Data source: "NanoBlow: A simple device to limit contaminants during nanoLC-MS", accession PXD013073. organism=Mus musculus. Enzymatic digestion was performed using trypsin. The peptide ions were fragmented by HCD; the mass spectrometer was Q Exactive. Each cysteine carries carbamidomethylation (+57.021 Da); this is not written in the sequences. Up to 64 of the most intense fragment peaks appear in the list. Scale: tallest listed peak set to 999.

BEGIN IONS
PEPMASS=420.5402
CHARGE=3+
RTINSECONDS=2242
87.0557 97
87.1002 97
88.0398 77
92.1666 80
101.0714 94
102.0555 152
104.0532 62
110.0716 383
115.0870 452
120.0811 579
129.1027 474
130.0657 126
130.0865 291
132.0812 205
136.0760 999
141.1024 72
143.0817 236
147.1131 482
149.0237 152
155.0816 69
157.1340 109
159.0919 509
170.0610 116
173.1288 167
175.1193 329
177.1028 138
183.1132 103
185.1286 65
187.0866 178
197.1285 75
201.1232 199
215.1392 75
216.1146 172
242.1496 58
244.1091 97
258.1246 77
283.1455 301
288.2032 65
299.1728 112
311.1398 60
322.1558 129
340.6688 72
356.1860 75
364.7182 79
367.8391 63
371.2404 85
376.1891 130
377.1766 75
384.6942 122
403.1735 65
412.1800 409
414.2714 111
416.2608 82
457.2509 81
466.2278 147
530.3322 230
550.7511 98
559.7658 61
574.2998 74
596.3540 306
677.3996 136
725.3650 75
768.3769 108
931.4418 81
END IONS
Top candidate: AAWYGHCPGLK 0.99
PTMs: only the fixed ones
Theoretical neutral mass: 1258.5917 Da
Error: +5.6 ppm
Explained intensity: 42%
Cleavages seen: 7 of 10
Organism: Mus musculus
Observed mass: 1258.599 Da
Termini: one end was not made by the enzyme
Peak labels:
y1: 147.1131
y4: 414.2714
y5: 574.2998
y6++: 356.1860
y7: 768.3769
y7++: 384.6942
y8: 931.4418
y8++: 466.2278
b2: 143.0817
y1-H2O: 129.1027
y1-NH3: 130.0865
y9-NH3++: 550.7511
a2: 115.0870
H immonium: 110.0716
Y immonium: 136.0760
W immonium: 159.0919